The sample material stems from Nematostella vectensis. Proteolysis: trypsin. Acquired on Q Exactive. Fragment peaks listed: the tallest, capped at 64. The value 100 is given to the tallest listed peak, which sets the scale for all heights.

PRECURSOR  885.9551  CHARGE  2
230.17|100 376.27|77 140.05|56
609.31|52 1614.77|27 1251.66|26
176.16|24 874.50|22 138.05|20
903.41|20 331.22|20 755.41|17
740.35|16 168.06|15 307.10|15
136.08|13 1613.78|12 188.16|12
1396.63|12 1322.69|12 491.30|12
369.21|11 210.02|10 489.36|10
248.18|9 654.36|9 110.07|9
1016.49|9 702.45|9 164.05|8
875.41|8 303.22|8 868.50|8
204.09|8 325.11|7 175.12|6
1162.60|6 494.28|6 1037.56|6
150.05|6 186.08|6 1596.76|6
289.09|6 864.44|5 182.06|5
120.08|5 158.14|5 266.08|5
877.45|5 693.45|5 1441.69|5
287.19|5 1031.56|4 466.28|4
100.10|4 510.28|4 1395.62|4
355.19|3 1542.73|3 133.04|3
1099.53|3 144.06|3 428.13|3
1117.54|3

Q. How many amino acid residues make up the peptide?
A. 10 residues in total.

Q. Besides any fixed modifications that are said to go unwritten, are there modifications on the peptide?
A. Yes, specifically a TMT 6/10/11-plex tag on the N-terminus and a TMT 6/10/11-plex tag on K10.

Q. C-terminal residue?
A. The residue is lysine (K).

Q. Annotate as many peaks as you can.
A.
376.27  y1 +K[TMT6plex]
491.30  y2 +D
654.36  y3 +Y
755.41  y4 +T
868.50  y5 +I
1031.56  y6 +Y
1162.60  y7 +M
331.22  b1 +[TMT6plex]-T
494.28  b2 +Y
609.31  b3 +D
740.35  b4 +M
903.41  b5 +Y
1016.49  b6 +I
1117.54  b7 +T
1395.62  b9 +YD
1099.53  b7-H2O
303.22  a1
466.28  a2
875.41  a5
877.45  prec-NH3++
136.08  immonium Y
230.17  tag ion

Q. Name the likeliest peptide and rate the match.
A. [TMT6plex]-TYDMYITYDK[TMT6plex]
Conf.: 0.99

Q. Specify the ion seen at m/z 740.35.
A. The ion b4 gives the peak at m/z 740.35; it corresponds to the first 4 residues (TYDM), charge 1+.

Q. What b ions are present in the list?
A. b1, b2, b3, b4, b5, b6, b7 and b9.